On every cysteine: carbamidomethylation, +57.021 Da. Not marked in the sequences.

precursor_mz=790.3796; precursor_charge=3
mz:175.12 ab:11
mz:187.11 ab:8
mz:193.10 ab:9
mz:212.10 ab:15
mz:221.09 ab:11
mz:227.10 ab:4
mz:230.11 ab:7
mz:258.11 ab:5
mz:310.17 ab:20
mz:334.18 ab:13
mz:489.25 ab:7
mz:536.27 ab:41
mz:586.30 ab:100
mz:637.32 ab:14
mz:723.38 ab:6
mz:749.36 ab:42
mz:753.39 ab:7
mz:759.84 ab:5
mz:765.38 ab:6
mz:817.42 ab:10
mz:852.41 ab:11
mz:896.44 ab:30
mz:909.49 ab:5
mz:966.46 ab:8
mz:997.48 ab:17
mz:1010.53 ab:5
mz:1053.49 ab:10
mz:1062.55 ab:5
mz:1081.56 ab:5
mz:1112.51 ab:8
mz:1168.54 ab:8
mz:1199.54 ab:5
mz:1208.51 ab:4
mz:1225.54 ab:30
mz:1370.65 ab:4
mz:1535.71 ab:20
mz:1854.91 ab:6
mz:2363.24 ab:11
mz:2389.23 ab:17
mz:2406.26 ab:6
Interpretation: GYIANTLTPNVGDSNSQTPEYK 0.60 or GYLANTLTPNVGDSNSQTPEYK 0.40
Mass alone cannot separate the I and L versions.
Precursor neutral mass: 2368.117 Da
Peaks accounted for (first sequence):
| m/z | ion |
|---|---|
| 310.17 | y_2 |
| 536.27 | y_4 |
| 637.32 | y_5 |
| 765.38 | y_6 |
| 852.41 | y_7 |
| 966.46 | y_8 |
| 1053.49 | y_9 |
| 1225.54 | y_11 |
| 1535.71 | y_14 |
| 221.09 | b_2 |
| 334.18 | b_3 |
| 1208.51 | y_11-NH3 |
| 759.84 | y_14-NH3 2+ |
| 817.42 | b_8-NH3 |
| 193.10 | a_2 |

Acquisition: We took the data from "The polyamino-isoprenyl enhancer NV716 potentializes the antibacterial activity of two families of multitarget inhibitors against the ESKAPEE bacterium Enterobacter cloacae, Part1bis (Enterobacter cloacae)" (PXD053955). The analysed material came from Enterobacter cloacae. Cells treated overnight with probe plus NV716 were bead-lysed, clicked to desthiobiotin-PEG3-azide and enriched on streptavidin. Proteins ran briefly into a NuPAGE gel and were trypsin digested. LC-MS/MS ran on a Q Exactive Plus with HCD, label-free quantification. The sample: strain: ATCC 23355; material: cell lysate; extract: streptavidin enrichment of click-labelled proteins. The proteins underwent trypsin digestion. MS used: Q Exactive Plus. Charge deconvolution was applied to those fragments whose charge was readable.